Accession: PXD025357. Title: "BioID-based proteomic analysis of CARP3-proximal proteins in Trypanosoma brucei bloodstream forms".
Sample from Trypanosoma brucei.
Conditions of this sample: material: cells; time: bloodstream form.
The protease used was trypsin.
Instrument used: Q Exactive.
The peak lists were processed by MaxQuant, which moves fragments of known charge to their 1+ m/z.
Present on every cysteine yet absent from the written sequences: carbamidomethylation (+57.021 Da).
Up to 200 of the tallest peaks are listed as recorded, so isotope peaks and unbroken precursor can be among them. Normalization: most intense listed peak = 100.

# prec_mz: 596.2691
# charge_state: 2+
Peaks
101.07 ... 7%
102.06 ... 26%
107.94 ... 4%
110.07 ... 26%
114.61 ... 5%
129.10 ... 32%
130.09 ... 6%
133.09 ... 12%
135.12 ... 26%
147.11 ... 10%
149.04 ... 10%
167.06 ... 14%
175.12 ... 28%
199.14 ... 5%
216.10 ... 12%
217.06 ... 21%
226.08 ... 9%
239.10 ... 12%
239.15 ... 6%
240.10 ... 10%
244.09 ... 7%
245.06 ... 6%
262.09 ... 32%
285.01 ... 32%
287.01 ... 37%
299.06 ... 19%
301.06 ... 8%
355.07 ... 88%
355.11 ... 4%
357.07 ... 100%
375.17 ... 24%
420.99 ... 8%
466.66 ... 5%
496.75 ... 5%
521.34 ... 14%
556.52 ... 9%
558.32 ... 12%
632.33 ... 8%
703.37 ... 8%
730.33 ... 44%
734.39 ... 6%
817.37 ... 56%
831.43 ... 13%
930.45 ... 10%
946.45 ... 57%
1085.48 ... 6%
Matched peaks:
101.07: immonium Q
102.06: immonium E
129.10: y1-H2O+
130.09: y1-NH3+
147.11: y1+
245.06: b2-NH3+
262.09: b2+
375.17: b3+
730.33: y6+
817.37: y7+
930.45: y8+
Proposed sequence: M[Oxidation]NISPDQENK, highly likely
Mods: oxidation on M1
Formula: C47H78N14O20S
Calculated mass: 1190.5238 Da
Precursor error: -0.1 ppm
Matched intensity: 28%
Protein's organism: Trypanosoma brucei
Precursor neutral mass: 1190.524 Da
Residues whose order the peaks leave open: M1-N2, P5-N9